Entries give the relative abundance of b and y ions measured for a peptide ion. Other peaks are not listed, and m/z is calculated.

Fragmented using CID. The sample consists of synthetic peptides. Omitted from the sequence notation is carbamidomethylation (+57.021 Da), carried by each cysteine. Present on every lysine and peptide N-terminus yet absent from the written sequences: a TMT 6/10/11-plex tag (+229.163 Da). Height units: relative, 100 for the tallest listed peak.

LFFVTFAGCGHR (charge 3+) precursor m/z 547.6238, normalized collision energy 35
175.12,3 "y1"
265.12,3 "y4 2+"
293.63,8 "y5 2+"
312.18,5 "y2"
329.15,15 "y6 2+"
343.25,3 "b1"
369.20,19 "y3"
402.68,29 "y7 2+"
453.21,18 "y8 2+"
490.32,13 "b2"
502.74,4 "y9 2+"
529.23,31 "y4"
586.25,100 "y5"
637.39,36 "b3"
649.81,14 "y11 2+"
657.29,68 "y6"
733.88,16 "b11 2+"
736.46,45 "b4"
804.36,29 "y7"
837.51,40 "b5"
905.40,15 "y8"
984.58,5 "b6"
1055.61,4 "b7"
1112.63,2 "b8"

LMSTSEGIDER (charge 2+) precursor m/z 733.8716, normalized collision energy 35
304.16,62 "y2"
343.25,8 "b1"
419.19,1 "y3"
474.29,7 "b2"
561.33,5 "b3"
589.29,17 "y5"
662.37,5 "b4"
718.34,5 "y6"
749.41,3 "b5"
805.37,2 "y7"
878.45,16 "b6"
906.42,4 "y8"
935.47,7 "b7"
993.45,9 "y9"
1048.55,9 "b8"
1124.49,13 "y10"
1163.58,100 "b9"
1292.62,8 "b10"

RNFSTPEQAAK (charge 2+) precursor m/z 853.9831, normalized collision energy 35
376.28,42 "y1"
386.27,7 "b1"
388.23,3 "y5 2+"
447.31,18 "y2"
487.28,5 "y7 2+"
500.31,9 "b2"
518.35,14 "y3"
530.80,1 "y8 2+"
531.28,3 "b7 2+"
595.31,10 "b8 2+"
604.33,52 "y9 2+"
630.83,8 "b9 2+"
646.41,45 "y4"
647.38,15 "b3"
661.35,35 "y10 2+"
666.35,16 "b10 2+"
734.41,22 "b4"
775.45,61 "y5"
835.46,100 "b5"
872.50,73 "y6"
932.52,3 "b6"
973.55,17 "y7"
1060.58,14 "y8"
1061.56,49 "b7"
1189.62,13 "b8"
1207.65,13 "y9"
1260.65,13 "b9"
1321.69,11 "y10"
1331.69,23 "b10"